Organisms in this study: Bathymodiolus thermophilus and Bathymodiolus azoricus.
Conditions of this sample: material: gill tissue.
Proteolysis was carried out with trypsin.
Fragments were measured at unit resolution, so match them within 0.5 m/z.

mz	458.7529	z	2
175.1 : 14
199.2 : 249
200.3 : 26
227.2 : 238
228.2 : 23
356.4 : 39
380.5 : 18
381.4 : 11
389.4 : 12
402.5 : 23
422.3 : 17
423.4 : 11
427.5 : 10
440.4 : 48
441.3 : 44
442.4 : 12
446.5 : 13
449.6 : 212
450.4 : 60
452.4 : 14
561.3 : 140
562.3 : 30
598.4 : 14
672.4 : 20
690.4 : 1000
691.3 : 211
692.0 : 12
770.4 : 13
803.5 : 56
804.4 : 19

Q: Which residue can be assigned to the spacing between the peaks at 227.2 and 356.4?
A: The gap amounts to 129.2; the matching residue is glutamate (E) at residue mass 129.0.

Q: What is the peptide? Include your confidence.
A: LLEGDLEK (prob. 99%)

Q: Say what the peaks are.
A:
m/z 199.2: a2
m/z 227.2: b2
m/z 356.4: b3
m/z 402.5: y7²⁺
m/z 449.6: precursor-H2O²⁺
m/z 561.3: y5
m/z 562.3: y5 isotope
m/z 672.4: y6-H2O
m/z 690.4: y6
m/z 691.3: y6 isotope
m/z 770.4: b7
m/z 803.5: y7
m/z 804.4: y7 isotope

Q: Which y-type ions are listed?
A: y5, y6 and y7.

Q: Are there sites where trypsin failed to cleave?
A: None.

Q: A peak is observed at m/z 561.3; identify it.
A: m/z 561.3 is identified as y5, representing the last 5 residues (GDLEK), charge 1+.